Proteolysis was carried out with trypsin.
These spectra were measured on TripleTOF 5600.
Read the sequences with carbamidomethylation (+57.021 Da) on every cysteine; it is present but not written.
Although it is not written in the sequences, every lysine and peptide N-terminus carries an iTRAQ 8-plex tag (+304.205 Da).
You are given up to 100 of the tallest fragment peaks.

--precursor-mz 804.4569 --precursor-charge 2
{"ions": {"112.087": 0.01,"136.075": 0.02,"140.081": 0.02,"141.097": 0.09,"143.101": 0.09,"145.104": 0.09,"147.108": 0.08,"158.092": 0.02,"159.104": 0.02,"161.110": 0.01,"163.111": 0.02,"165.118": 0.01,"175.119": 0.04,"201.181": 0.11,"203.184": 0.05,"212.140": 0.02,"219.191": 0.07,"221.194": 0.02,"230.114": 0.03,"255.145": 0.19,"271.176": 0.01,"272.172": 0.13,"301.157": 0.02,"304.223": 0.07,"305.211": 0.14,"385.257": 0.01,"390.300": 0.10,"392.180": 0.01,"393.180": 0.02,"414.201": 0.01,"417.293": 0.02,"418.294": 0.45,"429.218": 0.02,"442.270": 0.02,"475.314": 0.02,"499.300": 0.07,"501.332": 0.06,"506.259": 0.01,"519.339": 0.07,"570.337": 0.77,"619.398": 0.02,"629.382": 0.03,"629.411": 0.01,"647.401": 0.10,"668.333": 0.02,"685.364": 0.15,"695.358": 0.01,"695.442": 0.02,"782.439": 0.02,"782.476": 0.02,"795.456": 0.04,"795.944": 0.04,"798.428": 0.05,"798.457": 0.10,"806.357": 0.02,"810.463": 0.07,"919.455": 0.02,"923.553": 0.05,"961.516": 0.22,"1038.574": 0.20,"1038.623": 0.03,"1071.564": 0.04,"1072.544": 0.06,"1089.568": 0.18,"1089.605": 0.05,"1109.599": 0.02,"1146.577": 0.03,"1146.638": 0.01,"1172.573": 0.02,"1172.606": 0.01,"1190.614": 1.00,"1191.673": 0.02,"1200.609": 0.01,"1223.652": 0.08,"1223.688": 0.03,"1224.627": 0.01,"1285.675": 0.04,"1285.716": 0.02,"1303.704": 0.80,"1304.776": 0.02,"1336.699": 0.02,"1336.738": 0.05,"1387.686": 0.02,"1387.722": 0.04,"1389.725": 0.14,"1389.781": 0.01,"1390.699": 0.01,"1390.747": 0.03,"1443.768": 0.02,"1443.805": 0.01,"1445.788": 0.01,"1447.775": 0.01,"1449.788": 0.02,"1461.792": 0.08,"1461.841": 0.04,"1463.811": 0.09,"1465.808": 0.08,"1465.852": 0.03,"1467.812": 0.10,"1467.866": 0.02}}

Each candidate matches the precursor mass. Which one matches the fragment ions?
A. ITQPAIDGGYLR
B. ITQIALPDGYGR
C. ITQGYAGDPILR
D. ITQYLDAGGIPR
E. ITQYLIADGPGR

(D)

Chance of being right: 99%
Peak identities: imm(R-NH3) (112.087) | imm(Y) (136.075) | y1-NH3+ (158.092) | y1+ (175.119) | internal TQ (230.114) | y2-NH3+ (255.145) | y2+ (272.172) | whole tag (305.211) | y3+ (385.257) | a1+ (390.300) | internal YLD (392.180) | b1+ (418.294) | y4+ (442.270) | y5+ (499.300) | b2-H2O+ (501.332) | internal TQYL (506.259) | b2+ (519.339) | y6+ (570.337) | a3+ (619.398) | b3-H2O+ (629.382) | b3+ (647.401) | y7-NH3+ (668.333) | y7+ (685.364) | precursor-H2O++ (795.456) | precursor-NH3++ (795.944) | y8+ (798.457) | b4+ (810.463) | b5+ (923.553) | y9+ (961.516) | b6+ (1038.574) | y10-H2O+ (1071.564) | y10-NH3+ (1072.544) | y10+ (1089.568) | b7+ (1109.599) | y11-H2O+ (1172.606) | y11+ (1190.614) | b9+ (1223.652) | b10+ (1336.738)